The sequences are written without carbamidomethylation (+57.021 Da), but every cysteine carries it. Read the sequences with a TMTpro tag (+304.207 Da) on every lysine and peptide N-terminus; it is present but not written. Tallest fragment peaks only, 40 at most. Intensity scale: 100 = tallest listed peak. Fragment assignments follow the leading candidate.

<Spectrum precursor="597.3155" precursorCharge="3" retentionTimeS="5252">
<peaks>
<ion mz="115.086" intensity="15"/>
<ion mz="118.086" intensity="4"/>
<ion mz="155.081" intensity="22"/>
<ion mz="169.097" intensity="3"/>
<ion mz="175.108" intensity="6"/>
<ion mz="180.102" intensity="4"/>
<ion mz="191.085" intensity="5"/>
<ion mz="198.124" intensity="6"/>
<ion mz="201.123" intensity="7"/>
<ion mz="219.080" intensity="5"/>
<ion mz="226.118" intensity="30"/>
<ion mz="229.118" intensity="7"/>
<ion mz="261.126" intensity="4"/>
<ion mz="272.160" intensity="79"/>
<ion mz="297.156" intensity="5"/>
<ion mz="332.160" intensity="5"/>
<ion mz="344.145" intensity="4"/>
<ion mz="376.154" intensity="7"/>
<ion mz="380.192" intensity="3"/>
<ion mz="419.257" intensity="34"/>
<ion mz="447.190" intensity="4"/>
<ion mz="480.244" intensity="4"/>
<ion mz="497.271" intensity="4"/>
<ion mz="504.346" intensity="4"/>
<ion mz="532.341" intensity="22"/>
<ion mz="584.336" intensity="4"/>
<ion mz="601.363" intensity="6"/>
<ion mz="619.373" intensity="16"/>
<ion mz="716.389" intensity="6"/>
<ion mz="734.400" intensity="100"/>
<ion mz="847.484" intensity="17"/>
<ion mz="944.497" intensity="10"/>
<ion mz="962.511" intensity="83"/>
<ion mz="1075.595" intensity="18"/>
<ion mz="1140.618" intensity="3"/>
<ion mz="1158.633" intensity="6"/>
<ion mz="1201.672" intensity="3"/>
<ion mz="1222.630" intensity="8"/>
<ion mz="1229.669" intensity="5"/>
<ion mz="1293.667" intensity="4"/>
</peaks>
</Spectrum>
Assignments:
y1	118.09
int PG	155.08
int AP	169.10
y2	175.11
int M[+15.9949]A-CO	191.09
int PQ-CO	198.12
int LS	201.12
int M[+15.9949]A	219.08
int PQ	226.12
int DI	229.12
int LM[+15.9949]	261.13
y3	272.16
int APQ	297.16
int DID	344.15
int DLM[+15.9949]	376.15
int PQPG	380.19
b1	419.26
int DLM[+15.9949]A	447.19
y5-NH3	480.24
y5	497.27
a2	504.35
b2	532.34
b3-H2O	601.36
b3	619.37
b4-H2O	716.39
b4	734.40
b5	847.48
b6-H2O	944.50
b6	962.51
b7	1075.60
b8-CH4SO	1158.63
b8	1222.63
b9-CH4SO	1229.67
b9	1293.67
Candidate peptides:
  NLSDIDLM[+15.9949]APQPGV - 0.99
Molecular formula: C71[13C]7H129N17[15N]2O26S | Calculated mass: 1788.9252 Da | Mass error: -0.3 ppm | Intensity explained: 94% | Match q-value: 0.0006 | Protein match: RCG43475 (Tomm6, A6JII8) | Position in protein: 61-74 | Protein's organism: Rattus norvegicus | Order taken from the database: P10-Q11

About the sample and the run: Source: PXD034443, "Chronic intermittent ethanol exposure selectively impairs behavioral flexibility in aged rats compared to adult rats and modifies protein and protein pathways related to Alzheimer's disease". This one is from Rattus norvegicus. The sample: material: hippocampus; time: aged (70 weeks old at start); tmt mix: ethanol gavage and water gavage rats; fraction: 19. The proteins underwent trypsin digestion. The instrument was Q Exactive HF.